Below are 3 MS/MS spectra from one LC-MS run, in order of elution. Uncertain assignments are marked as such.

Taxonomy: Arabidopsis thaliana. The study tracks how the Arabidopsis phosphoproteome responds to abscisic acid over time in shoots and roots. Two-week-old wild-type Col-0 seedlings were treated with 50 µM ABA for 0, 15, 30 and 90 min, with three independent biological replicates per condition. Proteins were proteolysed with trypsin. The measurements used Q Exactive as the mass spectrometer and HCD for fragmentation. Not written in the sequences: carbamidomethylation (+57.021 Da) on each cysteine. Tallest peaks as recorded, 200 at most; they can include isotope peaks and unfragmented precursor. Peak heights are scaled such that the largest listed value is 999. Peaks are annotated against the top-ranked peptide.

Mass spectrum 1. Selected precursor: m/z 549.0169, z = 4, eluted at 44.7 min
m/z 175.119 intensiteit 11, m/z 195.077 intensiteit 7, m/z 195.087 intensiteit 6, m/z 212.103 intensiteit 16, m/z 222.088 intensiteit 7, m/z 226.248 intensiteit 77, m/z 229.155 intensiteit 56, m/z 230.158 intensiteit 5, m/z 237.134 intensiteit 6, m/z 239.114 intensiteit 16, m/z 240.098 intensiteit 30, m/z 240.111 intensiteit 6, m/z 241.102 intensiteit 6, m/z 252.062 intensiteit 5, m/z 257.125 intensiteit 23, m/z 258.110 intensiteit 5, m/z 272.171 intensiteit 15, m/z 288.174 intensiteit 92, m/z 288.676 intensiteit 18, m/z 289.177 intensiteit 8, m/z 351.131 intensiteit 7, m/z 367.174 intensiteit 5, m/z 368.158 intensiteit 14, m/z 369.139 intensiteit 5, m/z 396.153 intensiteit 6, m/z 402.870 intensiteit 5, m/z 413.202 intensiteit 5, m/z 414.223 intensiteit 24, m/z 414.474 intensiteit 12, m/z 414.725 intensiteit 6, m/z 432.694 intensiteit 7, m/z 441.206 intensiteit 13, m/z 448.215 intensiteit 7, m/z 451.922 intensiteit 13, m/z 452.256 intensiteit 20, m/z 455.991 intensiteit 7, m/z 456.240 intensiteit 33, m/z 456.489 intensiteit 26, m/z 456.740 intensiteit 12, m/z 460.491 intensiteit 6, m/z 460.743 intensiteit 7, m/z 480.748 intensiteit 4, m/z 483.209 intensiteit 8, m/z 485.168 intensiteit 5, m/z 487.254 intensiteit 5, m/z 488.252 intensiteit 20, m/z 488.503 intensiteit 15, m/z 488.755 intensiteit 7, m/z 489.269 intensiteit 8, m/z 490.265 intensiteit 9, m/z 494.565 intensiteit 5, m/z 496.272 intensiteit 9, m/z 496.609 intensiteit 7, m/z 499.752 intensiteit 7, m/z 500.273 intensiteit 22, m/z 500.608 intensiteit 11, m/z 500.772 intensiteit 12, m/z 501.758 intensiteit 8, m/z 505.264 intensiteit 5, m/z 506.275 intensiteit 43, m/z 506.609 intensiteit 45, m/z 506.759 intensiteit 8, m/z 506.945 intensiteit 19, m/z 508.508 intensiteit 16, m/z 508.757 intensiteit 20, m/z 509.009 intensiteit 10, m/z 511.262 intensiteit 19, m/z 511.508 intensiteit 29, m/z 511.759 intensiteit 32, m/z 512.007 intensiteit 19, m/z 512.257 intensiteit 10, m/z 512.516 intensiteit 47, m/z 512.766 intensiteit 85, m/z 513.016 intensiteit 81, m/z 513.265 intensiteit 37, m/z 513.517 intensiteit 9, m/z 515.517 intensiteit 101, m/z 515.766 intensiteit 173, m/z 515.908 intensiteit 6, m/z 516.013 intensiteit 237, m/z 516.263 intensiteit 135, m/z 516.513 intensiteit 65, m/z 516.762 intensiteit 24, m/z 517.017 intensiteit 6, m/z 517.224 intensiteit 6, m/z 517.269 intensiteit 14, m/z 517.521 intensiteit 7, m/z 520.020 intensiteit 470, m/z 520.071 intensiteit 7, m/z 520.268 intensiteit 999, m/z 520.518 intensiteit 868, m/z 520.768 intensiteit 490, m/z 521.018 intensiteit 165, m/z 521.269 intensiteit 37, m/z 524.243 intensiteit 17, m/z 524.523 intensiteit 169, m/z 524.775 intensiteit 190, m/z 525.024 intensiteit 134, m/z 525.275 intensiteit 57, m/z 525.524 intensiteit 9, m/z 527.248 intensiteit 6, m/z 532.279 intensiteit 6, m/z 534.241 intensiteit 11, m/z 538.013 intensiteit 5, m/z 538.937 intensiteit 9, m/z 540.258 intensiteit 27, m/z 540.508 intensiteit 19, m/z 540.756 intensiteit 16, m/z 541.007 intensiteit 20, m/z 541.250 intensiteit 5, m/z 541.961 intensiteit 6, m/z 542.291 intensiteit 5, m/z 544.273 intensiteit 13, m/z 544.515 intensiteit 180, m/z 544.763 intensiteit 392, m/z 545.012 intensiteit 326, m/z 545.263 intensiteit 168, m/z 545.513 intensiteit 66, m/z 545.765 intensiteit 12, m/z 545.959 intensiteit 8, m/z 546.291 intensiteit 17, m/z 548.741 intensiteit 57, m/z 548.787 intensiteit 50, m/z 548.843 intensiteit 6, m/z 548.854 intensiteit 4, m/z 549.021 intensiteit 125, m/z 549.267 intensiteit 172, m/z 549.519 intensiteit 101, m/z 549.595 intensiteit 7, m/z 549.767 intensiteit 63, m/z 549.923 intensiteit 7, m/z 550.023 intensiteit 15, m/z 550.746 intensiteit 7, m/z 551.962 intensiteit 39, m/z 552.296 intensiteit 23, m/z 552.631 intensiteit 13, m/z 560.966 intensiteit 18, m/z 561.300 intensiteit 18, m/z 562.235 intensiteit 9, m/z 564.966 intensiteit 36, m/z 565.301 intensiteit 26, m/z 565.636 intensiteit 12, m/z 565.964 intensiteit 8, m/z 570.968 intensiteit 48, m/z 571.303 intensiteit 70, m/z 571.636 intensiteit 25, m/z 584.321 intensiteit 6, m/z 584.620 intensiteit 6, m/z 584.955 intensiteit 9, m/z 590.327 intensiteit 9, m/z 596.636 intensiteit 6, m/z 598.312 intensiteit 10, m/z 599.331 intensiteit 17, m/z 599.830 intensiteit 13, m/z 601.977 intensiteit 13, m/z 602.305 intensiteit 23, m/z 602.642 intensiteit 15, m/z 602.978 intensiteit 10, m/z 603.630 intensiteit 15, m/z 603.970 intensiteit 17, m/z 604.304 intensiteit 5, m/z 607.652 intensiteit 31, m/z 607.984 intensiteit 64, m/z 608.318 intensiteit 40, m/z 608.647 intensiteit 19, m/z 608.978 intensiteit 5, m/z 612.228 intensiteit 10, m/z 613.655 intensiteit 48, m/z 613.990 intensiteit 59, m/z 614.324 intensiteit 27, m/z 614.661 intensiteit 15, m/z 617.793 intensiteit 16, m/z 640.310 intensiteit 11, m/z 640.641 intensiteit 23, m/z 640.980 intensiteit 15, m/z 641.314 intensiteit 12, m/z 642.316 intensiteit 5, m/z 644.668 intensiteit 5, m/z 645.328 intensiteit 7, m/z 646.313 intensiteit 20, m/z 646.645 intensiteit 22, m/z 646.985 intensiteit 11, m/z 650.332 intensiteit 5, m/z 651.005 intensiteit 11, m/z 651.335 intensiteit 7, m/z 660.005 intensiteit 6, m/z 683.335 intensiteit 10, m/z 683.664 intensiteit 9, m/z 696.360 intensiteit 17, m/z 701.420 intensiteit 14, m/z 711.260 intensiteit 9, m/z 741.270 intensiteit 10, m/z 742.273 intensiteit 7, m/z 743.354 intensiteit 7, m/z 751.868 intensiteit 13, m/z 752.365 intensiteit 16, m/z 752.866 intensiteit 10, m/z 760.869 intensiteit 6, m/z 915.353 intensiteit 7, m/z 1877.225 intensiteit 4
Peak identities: no ion series assigned
Possible identities: no reliable match
Measured neutral mass: 2192.038 Da

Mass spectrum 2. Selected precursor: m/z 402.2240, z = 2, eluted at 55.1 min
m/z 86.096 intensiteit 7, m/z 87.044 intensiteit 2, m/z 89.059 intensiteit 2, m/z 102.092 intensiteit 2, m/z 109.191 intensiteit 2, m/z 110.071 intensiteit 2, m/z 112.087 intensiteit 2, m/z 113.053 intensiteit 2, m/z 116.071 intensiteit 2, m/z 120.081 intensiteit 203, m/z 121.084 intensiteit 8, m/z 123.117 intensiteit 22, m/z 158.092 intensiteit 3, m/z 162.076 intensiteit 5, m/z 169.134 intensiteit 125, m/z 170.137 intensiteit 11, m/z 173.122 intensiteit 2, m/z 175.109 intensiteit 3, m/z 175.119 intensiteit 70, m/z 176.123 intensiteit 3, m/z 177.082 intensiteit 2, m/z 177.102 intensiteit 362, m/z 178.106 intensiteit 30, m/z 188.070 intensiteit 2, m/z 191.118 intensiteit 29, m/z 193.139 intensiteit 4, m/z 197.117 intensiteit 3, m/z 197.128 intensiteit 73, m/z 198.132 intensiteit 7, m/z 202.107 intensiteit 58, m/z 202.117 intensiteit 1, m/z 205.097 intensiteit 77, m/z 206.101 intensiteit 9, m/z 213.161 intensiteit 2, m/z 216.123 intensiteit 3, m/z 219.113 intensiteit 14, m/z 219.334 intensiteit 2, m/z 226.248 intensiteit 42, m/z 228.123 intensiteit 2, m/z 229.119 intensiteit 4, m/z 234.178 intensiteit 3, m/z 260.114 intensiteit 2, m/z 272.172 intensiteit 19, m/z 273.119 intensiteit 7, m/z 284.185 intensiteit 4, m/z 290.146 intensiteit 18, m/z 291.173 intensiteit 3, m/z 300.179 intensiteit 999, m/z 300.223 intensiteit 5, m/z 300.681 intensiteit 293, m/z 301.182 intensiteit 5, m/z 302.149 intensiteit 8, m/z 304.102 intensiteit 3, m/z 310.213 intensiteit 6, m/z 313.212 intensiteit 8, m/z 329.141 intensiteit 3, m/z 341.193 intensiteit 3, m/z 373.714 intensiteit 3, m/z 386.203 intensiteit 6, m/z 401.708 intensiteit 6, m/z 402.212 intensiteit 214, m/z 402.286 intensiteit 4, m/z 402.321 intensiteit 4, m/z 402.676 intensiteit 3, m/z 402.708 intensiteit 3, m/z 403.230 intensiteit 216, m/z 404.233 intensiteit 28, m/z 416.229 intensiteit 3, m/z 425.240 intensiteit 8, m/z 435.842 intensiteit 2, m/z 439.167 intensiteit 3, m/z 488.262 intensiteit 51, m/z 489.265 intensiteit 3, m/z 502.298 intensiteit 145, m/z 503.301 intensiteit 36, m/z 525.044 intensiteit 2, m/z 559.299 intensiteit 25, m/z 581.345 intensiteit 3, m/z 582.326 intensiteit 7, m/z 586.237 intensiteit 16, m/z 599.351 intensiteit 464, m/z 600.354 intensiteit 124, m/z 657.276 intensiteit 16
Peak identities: 175.119 -> y(1) +R, 290.146 -> y(2) +D, 502.298 -> y(4) +VI, 599.351 -> y(5) +P, 300.179 -> y(5)^2, 373.714 -> y(6)^2 +F, 205.097 -> b(2) +GF, 302.149 -> b(3) +P, 158.092 -> y(1)-NH3, 273.119 -> y(2)-NH3, 386.203 -> y(3)-NH3, 581.345 -> y(5)-H2O, 582.326 -> y(5)-NH3, 291.173 -> y(5)-H2O^2, 177.102 -> a(2), 169.134 -> PV-CO internal, 197.128 -> PV internal, 213.161 -> VI internal, 229.119 -> ID internal, 310.213 -> PVI internal, 425.240 -> PVID internal, 86.096 -> L/I immonium, 112.087 -> R-NH3 immonium, 120.081 -> F immonium, 121.084 -> F immonium+i, 170.137 -> PV-CO internal+i, 176.123 -> y(1)+i, 178.106 -> a(2)+i, 198.132 -> PV internal+i, 206.101 -> b(2)+i, 300.681 -> y(5)^2+i, 301.182 -> y(5)^2+2i, 503.301 -> y(4)+i, 600.354 -> y(5)+i
Possible identities:
1. GFPVIDR | 0.70
Measured neutral mass: 802.433 Da

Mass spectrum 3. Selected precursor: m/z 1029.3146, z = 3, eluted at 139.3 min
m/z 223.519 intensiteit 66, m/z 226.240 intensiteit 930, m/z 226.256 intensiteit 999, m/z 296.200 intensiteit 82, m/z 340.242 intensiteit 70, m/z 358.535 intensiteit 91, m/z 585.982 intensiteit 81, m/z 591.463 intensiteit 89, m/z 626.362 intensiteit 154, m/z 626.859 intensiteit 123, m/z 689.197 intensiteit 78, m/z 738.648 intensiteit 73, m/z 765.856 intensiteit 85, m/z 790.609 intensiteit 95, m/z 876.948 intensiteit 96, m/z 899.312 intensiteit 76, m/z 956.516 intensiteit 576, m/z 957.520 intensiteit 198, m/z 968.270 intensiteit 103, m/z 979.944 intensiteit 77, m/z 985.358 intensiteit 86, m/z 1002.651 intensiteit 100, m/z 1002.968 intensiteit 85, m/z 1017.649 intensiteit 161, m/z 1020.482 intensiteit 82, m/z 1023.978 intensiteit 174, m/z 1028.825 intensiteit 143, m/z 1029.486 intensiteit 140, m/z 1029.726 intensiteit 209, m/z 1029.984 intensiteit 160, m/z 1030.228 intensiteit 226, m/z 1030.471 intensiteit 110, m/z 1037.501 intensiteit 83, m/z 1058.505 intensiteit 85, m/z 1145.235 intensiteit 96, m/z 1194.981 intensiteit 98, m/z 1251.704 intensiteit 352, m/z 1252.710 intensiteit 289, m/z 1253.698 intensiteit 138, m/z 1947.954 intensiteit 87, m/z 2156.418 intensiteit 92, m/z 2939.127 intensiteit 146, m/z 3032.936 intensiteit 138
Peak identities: no ion series assigned
Possible identities: unidentified
Measured neutral mass: 3084.922 Da